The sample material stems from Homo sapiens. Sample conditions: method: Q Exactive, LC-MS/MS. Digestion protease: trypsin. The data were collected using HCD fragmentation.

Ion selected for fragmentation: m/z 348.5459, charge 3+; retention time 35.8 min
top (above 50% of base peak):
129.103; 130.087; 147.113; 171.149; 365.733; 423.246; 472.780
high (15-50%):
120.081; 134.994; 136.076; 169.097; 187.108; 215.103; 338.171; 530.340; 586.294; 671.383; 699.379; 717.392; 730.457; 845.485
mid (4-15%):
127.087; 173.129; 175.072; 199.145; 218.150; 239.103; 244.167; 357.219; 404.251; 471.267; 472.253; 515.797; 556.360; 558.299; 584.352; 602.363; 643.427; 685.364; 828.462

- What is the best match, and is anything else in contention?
  VVDSIRNLK - 0.99

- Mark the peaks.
  129.103: y1-H2O
130.087: y1-NH3
147.113: y1
171.149: a2
187.108: int. VD-CO
199.145: b2
215.103: int. VD
365.733: y6²⁺
423.246: y7²⁺
471.267: int. SIRN
472.253: int. DSIR
472.780: y8²⁺
530.340: y4
643.427: y5
730.457: y6
828.462: y7-NH3
845.485: y7

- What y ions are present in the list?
  y1, y4, y5, y6, y7 and y8.

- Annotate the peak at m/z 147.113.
  It is y1 at m/z 147.113: the last residue (K), charge 1+.